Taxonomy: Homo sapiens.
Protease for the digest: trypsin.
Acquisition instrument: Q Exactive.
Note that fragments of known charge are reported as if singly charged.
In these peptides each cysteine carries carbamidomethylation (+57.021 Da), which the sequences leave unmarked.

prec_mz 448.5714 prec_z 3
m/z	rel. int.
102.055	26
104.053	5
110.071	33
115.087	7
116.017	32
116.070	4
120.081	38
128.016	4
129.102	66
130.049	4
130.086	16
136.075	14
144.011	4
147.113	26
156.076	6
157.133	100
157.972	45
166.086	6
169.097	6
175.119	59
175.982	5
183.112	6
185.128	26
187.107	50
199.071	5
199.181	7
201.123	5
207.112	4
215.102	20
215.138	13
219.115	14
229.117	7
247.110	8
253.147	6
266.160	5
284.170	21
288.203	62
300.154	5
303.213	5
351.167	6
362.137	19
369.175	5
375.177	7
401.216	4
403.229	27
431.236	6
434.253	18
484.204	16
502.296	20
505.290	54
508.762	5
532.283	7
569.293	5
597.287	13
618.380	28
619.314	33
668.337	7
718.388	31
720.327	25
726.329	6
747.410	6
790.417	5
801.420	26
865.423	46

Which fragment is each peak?
y1 +R: 175.119
y2 +K: 303.213
y3 +M: 434.253
y4 +A: 505.290
y4++: 253.147
y5 +L: 618.380
y6 +E: 747.410
b3 +(pyro)-QKE: 369.175
b4 +D: 484.204
b5 +L: 597.287
b6 +E: 726.329
b3-H2O: 351.167
a5: 569.293
E immonium: 102.055
M immonium: 104.053

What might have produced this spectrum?
(pyro)-QKEDLELAMKR
Est. probability: 0.99